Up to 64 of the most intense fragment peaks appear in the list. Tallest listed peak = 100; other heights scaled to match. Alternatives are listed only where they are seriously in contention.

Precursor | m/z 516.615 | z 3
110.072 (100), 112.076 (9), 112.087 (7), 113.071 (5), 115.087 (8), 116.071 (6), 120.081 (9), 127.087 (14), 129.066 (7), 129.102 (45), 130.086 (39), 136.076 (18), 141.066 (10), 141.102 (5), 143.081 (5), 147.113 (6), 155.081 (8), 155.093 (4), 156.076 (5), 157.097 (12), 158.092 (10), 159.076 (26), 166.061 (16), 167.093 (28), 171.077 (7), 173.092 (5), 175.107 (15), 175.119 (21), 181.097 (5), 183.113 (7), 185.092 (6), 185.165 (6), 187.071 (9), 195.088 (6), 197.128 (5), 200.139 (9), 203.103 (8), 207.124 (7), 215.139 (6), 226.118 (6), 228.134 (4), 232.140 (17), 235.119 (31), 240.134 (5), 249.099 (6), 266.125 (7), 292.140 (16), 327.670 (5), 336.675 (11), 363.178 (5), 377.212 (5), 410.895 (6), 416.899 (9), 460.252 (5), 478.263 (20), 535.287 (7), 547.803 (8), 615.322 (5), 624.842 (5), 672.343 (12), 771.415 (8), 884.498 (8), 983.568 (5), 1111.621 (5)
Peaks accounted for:
imm(H)	110.072
imm(R-NH3)	112.087
y1-NH3	158.092
a2	175.107
y1	175.119
b2-H2O	185.092
b2	203.103
y5-H2O++	327.670
y5++	336.675
int. PHQ	363.178
y3	377.212
y10+++	416.899
y4-H2O	460.252
y4	478.263
y9-NH3++	547.803
y10++	624.842
y5	672.343
y6	771.415
y7	884.498
y8	983.568
y9	1111.621
Candidate: TTPHQVLVH(+57.02)TTTR (medium)

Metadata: Protease: trypsin. How were the ions fragmented? By HCD.